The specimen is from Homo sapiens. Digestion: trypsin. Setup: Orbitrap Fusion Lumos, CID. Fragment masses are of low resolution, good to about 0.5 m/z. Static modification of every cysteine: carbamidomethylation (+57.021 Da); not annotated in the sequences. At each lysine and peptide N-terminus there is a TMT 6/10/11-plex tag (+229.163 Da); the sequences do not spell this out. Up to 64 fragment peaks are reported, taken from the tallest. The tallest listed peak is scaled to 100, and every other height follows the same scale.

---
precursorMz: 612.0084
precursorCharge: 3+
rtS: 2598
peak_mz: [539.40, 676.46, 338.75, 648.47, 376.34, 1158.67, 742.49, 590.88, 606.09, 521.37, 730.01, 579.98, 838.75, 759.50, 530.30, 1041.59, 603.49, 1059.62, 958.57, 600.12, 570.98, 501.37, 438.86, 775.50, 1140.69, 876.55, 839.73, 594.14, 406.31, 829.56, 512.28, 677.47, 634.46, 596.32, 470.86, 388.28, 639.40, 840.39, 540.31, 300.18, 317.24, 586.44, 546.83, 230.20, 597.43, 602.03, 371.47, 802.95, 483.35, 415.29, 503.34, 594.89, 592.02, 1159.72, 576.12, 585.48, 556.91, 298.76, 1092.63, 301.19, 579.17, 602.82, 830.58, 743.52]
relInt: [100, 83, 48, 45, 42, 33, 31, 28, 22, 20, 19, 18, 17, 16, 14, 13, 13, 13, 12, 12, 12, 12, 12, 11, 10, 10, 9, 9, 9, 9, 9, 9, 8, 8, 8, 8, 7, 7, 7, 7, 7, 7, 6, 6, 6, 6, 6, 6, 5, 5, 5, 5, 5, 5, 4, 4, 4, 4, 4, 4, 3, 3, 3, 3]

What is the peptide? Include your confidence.
SPSLQSETVHYK [high]

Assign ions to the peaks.
b1 317.24, y3 2+ 338.75, y1 376.34, y4 2+ 388.28, b6-H2O 2+ 406.31, b6 2+ 415.29, y5 2+ 438.86, b7-H2O 2+ 470.86, b3-H2O 483.35, b3 501.37, y6 2+ 503.34, y2-H2O or b8-H2O 2+ 521.37, b8 2+ 530.30, y2 539.40, y2 iso1 540.31, y7 2+ 546.83, b9-H2O 2+ 570.98, b9 2+ 579.98, a4 586.44, b4-H2O 596.32, precursor-H2O 3+ 606.09, b10-H2O 2+ 639.40, b10 2+ 648.47, y3 676.46, y3 iso1 677.47, b11 2+ 730.01, b5 742.49, b5 iso1 743.52, y11 2+ 759.50, y4 775.50, b6 829.56, b6 iso1 830.58, y5 876.55, b7 958.57, b8-H2O 1041.59, b8 1059.62, y7 1092.63, b9-H2O 1140.69, b9 1158.67, b9 iso1 1159.72

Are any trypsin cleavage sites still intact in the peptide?
No.

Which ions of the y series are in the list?
y1, y2, y3, y4, y5, y6, y7 and y11.

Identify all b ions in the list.
b1, b3, b5, b6, b7, b8, b9, b10 and b11.

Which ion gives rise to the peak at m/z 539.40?
The peak at m/z 539.40 is y2: the last 2 residues (YK), charge 1+.